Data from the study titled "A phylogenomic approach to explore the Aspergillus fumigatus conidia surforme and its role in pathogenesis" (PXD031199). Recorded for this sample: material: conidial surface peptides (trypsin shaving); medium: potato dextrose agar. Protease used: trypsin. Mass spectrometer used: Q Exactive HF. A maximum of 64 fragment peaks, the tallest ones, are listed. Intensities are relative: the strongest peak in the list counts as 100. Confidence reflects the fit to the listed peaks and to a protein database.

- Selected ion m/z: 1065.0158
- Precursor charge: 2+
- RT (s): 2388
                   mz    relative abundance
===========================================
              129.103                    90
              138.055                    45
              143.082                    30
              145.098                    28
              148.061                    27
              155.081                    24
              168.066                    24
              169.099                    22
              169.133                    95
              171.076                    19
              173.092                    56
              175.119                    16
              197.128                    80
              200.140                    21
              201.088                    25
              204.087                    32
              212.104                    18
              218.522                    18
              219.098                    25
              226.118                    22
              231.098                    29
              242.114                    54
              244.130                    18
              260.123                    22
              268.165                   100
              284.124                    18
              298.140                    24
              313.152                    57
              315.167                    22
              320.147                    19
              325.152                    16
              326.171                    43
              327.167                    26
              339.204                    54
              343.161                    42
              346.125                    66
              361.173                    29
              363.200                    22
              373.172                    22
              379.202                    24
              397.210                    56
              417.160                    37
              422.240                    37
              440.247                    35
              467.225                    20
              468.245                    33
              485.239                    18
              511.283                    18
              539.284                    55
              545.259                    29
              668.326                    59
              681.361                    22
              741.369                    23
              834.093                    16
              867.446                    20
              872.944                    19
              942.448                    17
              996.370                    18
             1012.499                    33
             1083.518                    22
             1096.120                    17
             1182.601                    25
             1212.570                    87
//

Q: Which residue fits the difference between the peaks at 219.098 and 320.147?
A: The spacing comes out at 101.049. That corresponds to threonine (T), residue mass 101.048.

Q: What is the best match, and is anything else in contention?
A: TEDAKPVEAAAEPVAATSATAE, 99%

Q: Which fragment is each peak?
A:
ion	m/z
y1	148.061
y2	219.098
y3	320.147
b2	231.098
b3	346.125
b4	417.160
b5	545.259
b7	741.369
b10	1012.499
b11	1083.518
b12	1212.570
y2-H2O	201.088
y4-H2O	373.172
AAT-H2O internal	226.118
ATS-H2O internal	242.114
AAT internal	244.130
ATS internal	260.123
PVA internal	268.165
AEP internal	298.140
DAK internal	315.167
PVE internal	326.171
PVAA internal	339.204
EAAA internal	343.161
TSAT internal	361.173
PVEA internal	397.210
PVEAA internal	468.245
PVEAAA internal	539.284